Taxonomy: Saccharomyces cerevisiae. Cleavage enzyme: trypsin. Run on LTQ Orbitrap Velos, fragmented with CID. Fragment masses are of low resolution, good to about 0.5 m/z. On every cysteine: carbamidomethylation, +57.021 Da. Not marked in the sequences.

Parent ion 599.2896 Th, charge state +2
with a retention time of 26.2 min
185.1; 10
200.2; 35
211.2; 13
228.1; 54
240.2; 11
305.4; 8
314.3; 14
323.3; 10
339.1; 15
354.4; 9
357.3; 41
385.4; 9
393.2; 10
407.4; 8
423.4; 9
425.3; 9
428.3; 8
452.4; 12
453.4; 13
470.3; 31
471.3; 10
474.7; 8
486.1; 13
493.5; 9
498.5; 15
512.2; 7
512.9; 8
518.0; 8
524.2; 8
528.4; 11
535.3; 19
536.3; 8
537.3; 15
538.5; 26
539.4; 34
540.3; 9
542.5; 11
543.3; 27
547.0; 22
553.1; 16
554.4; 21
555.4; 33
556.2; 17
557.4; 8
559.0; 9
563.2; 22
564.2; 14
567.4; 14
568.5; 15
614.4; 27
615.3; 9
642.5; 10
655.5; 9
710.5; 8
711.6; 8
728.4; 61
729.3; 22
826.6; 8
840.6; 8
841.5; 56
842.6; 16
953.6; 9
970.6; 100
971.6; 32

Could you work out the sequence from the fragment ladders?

The precursor's neutral mass is 1196.565 Da, given m/z 599.2896 and charge 2+.

The y ladder begins at 19.018 (water plus a proton) and is read from the C-terminus:
y? 185.1: +166.1 = residues not identified by this step
y? 314.3: +129.2 = E
y? 428.3: +114.0 = N
y? 543.3: +115.0 = D
y? 614.4: +71.1 = A
y? 728.4: +114.0 = N
y? 841.5: +113.1 = L/I
y? 970.6: +129.1 = E
Final y -> MH+: 227.0 = a gap, perhaps A + R, or K/Q + V, or L/I + N

Starting from a proton (1.007), the b series reads from the N-terminus:
b2 228.1: +227.1 = a gap, perhaps A + R, or K/Q + V, or L/I + N
b3 357.3: +129.2 = E
b4 470.3: +113.0 = L/I
b6 655.5: +185.2 = a gap, perhaps A + N, or G + K/Q

Partial sequence: [227.1 Da]ELNADNE[166.1 Da]. Each L may be isoleucine.

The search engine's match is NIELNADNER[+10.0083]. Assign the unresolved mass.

227.1: NI, 227.127 by calculation
166.1: R[+10.0083], 166.109 by calculation
Its calculated mass is 1196.566 Da, and the precursor gives 1196.565.

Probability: 0.99
Interpreted peaks: 185.1 [y1] | 200.2 [a2] | 211.2 [b2-NH3] | 228.1 [b2] | 314.3 [y2] | 357.3 [b3] | 428.3 [y3] | 452.4 [b4-H2O] | 453.4 [b4-NH3] | 470.3 [b4] | 471.3 [b4 isotope] | 542.5 [y9++] | 543.3 [y4] | 567.4 [b5-NH3] | 614.4 [y5] | 615.3 [y5 isotope] | 655.5 [b6] | 710.5 [y6-H2O] | 728.4 [y6] | 729.3 [y6 isotope] | 841.5 [y7] | 842.6 [y7 isotope] | 970.6 [y8] | 971.6 [y8 isotope]